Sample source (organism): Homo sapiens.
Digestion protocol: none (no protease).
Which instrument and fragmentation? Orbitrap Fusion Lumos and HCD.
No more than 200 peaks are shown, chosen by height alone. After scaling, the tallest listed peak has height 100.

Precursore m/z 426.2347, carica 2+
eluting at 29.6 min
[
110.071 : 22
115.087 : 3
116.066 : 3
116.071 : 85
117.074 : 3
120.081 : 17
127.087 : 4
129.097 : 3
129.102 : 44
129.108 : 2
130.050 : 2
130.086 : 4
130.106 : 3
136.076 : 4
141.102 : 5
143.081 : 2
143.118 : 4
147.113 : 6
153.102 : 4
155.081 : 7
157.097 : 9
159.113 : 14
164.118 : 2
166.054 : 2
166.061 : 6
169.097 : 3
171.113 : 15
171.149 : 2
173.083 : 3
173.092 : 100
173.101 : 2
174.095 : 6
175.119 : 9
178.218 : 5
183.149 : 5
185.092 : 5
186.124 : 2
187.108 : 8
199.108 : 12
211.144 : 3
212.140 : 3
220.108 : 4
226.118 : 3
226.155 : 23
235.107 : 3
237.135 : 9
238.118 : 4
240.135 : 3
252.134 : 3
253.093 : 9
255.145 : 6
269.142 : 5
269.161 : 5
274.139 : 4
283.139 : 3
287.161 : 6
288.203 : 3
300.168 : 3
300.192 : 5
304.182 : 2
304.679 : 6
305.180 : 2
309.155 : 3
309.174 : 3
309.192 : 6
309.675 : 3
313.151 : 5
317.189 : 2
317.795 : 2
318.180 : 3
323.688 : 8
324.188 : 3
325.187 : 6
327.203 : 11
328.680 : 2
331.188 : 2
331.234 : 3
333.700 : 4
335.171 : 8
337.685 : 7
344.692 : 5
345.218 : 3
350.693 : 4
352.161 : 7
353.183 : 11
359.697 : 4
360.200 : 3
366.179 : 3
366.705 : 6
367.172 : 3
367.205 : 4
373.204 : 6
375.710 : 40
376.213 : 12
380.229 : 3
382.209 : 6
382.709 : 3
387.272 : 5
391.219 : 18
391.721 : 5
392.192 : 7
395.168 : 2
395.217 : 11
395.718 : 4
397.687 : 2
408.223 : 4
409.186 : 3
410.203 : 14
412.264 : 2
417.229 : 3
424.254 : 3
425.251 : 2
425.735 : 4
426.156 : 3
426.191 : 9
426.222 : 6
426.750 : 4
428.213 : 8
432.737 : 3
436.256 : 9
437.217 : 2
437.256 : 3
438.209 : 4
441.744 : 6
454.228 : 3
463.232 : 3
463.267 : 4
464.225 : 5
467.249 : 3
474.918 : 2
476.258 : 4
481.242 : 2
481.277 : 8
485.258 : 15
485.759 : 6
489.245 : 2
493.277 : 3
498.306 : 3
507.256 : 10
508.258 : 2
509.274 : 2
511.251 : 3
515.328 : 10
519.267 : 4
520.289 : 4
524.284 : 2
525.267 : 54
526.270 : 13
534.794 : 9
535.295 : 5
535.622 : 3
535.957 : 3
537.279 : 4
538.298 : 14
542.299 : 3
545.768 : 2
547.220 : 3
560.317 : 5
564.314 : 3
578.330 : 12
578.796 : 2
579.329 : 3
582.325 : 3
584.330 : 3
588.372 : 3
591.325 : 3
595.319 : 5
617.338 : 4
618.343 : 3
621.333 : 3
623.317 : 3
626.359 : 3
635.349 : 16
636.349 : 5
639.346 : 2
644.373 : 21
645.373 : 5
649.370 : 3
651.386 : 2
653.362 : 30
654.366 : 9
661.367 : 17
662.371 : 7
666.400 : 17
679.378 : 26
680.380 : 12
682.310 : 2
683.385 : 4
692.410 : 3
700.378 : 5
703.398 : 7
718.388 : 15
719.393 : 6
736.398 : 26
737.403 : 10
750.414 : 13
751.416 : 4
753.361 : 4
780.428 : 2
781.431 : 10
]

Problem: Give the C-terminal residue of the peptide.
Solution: That is proline (P).

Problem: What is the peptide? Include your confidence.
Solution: TPKPPGTGP [firm]

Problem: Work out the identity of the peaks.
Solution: 116.071 y1, 117.074 y1 iso1, 155.081 y2-18, 171.113 a2, 173.092 y2, 174.095 y2 iso1, 199.108 b2, 226.155 int PK, 252.134 int PPG, 274.139 y3, 309.192 b3-18, 313.151 y4-18, 318.180 y7-18(2+), 327.203 b3, 331.188 b7-18(2+), 353.183 int PPGT, 359.697 b8-18(2+), 360.200 b8-18(2+) iso1, 366.705 y8-18(2+), 367.205 y8-18(2+) iso1, 375.710 y8(2+), 376.213 y8(2+) iso1, 380.229 int KPPG, 410.203 y5-18, 417.229 parent-18(2+), 424.254 b4, 428.213 y5, 507.256 y6-18, 508.258 y6-18 iso1, 525.267 y6, 526.270 y6 iso1, 560.317 b6-18, 578.330 b6, 579.329 b6 iso1, 635.349 y7-18, 636.349 y7-18 iso1, 651.386 a7, 653.362 y7, 654.366 y7 iso1, 661.367 b7-18, 662.371 b7-18 iso1, 679.378 b7, 680.380 b7 iso1, 718.388 b8-18, 719.393 b8-18 iso1, 736.398 b8, 737.403 b8 iso1, 750.414 y8, 751.416 y8 iso1

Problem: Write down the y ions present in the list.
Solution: y1, y2, y3, y5, y6, y7 and y8.

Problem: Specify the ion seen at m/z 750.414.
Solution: m/z 750.414 is y8: the last 8 residues (PKPPGTGP), charge 1+.

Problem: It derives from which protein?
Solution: ATP-dependent DNA helicase Q4 (RECQL4, O94761), residues 139 to 147.